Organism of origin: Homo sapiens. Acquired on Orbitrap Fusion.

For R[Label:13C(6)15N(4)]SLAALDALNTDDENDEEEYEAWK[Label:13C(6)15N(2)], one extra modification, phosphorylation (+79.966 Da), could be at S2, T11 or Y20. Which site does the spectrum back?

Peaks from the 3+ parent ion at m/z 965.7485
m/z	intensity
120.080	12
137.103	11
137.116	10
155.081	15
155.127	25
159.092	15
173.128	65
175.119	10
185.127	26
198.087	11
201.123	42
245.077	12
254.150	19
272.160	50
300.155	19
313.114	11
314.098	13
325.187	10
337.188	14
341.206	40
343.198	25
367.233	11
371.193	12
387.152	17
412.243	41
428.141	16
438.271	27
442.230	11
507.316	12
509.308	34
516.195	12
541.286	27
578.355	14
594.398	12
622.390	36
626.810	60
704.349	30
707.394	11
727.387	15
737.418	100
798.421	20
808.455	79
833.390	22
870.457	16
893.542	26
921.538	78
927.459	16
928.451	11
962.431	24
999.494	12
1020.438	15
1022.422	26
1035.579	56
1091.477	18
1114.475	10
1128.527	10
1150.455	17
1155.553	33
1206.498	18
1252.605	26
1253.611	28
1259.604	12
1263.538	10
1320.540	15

The modification resides on T11; written in full, R[Label:13C(6)15N(4)]SLAALDALNT[Phospho]DDENDEEEYEAWK[Label:13C(6)15N(2)]. The signal assigned to b7 at 737.418, b8 at 808.455 and b9 at 921.538 is compatible with T11 and not with S2. Supporting ion data: y5 at 704.349, y6 at 833.390 and y7 at 962.431. Fit: T11, not Y20.

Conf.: secure
Assignments: 137.116 y1-H2O | 155.127 y1 | 159.092 W immonium | 173.128 SL-CO internal | 185.127 LA internal | 201.123 SL internal | 245.077 DE internal | 254.150 b2 | 272.160 SLA internal | 300.155 ALD internal | 341.206 y2 | 343.198 SLAA internal | 367.233 b3 | 371.193 AALD internal | 412.243 y3 | 438.271 b4 | 509.308 b5 | 541.286 y4 | 594.398 a6 | 622.390 b6 | 704.349 y5 | 737.418 b7 | 808.455 b8 | 833.390 y6 | 893.542 a9 | 921.538 b9 | 962.431 y7 | 1035.579 b10 | 1091.477 y8 | 1206.498 y9 | 1320.540 y10